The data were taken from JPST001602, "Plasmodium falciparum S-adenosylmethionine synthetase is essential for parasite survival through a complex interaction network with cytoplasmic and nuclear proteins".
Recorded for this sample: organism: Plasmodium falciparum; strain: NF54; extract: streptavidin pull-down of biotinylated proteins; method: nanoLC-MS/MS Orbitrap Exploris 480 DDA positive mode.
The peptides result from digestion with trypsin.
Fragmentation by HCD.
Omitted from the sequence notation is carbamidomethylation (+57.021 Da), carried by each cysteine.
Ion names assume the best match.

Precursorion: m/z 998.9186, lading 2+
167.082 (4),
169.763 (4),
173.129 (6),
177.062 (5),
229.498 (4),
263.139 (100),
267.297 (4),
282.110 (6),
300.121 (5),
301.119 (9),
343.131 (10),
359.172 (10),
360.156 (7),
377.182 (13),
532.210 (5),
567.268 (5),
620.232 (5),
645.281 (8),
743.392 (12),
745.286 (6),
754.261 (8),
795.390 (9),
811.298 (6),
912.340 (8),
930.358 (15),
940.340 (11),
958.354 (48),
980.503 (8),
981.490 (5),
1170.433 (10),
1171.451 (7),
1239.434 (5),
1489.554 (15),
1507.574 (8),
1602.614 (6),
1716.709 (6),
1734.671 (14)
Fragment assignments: 263.139 y2, 282.110 int(PDS-H2O), 300.121 int(PDS), 359.172 y3-H2O, 360.156 y3-NH3, 377.182 y3, 620.232 b11-H2O 2+, 745.286 b13-H2O 2+, 754.261 b6, 811.298 b7, 930.358 a8, 940.340 b8-H2O, 958.354 b8, 1170.433 b10, 1489.554 b13-H2O, 1507.574 b13, 1602.614 b14-H2O, 1734.671 b15
Candidates, best first:
1. ENEHDEGFPDSYSINPF, probability 90%
Modified residues: none
Calculated monoisotopic mass: 1995.8123 Da
Error: +5.2 ppm
Share of listed intensity explained: 70%
Bond coverage: 7 of 16
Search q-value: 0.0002
Stretches of unproven order: E1-E6, P9-D10, S11-S13, P16-F17